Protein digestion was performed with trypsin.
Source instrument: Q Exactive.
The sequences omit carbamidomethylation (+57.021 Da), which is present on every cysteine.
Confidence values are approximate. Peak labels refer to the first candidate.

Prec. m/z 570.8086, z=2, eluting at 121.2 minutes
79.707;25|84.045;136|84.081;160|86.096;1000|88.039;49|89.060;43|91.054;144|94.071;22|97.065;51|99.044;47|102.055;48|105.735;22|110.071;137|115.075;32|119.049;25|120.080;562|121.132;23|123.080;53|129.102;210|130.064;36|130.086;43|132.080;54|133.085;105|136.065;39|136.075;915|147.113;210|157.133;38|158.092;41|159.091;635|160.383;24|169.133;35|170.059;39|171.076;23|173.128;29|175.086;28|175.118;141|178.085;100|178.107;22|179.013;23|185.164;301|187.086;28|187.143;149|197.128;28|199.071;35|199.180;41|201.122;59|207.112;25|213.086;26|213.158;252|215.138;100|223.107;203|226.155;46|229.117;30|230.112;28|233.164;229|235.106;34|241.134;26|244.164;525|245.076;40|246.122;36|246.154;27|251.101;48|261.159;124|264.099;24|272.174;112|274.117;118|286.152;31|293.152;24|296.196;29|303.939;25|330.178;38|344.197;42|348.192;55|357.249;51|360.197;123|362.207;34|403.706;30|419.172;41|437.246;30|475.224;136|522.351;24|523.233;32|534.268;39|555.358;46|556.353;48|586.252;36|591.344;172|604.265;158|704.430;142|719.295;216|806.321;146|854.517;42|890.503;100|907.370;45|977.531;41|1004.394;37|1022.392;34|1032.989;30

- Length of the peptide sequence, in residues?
  The peptide has 9 residues.

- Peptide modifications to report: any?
  None.

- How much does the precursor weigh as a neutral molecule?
  (m/z − 1.00728) × 2 = 1139.603 Da.

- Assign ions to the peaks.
  y1+ at 147.113; y2+ at 244.164; y3+ at 357.249; y5+ at 591.344; y6+ at 704.430; y7+ at 890.503; y8+ at 977.531; b2+ at 251.101; y1-H2O+ at 129.102; y1-NH3+ at 130.086; y2-H2O+ at 226.155; y7-NH3++ at 437.246; b3-H2O+ at 419.172; a2+ at 223.107; IS-CO internal at 173.128; IS internal at 201.122; SF-CO internal at 207.112; FL-CO internal at 233.164; SF internal at 235.106; SW-CO internal at 246.122; FL internal at 261.159; SW internal at 274.117; ISF-H2O internal at 330.178; ISF internal at 348.192; WISF internal at 534.268; Imm-K-NH3 at 84.081; Imm-L/I at 86.096; Imm-F at 120.080; Imm-Y at 136.075; Imm-W at 159.091

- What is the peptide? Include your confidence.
  YSWISFLPK
Confidence: firm, 99%

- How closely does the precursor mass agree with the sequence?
  That is an error of +1.0 ppm, since the calculated m/z is 570.8080.

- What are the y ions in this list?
  y1, y2, y3, y5, y6, y7 and y8.